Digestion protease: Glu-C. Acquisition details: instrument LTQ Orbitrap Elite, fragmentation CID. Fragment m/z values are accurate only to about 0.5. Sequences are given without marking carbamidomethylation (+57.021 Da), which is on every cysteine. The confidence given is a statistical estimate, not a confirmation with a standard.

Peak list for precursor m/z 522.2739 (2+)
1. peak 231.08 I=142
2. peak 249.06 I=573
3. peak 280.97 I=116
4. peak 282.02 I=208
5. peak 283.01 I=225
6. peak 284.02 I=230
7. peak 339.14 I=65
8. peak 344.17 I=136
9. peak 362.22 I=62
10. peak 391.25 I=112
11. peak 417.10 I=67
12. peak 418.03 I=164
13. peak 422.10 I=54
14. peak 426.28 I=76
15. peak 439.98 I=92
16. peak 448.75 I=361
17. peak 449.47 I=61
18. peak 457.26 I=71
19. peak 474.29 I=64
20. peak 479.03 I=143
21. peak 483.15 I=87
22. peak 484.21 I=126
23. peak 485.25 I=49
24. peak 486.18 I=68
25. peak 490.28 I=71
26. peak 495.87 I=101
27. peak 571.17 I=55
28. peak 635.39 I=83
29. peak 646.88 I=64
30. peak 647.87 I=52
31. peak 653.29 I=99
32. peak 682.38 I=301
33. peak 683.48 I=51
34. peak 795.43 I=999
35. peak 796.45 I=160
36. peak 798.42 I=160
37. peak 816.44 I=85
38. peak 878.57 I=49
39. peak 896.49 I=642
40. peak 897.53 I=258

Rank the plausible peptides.
KVYQYLTE, 99%

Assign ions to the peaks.
795.43 -> b6, 896.49 -> b7, 249.06 -> y2, 448.75 -> b7(2+), 682.38 -> b5, 897.53 -> b7 13C, 796.45 -> b6 13C, 798.42 -> y6-18, 231.08 -> y2-18, 344.17 -> y3-18, 391.25 -> b3, 653.29 -> y5, 816.44 -> y6, 635.39 -> y5-18, 362.22 -> y3, 683.48 -> b5 13C, 878.57 -> b7-18

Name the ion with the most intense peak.
The peak at m/z 795.43 comes from b6, that is, the first 6 residues (KVYQYL), charge 1+.

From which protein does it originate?
Obg-like ATPase 1 (SPAC27E2.03c, O13998), residues 191 to 198.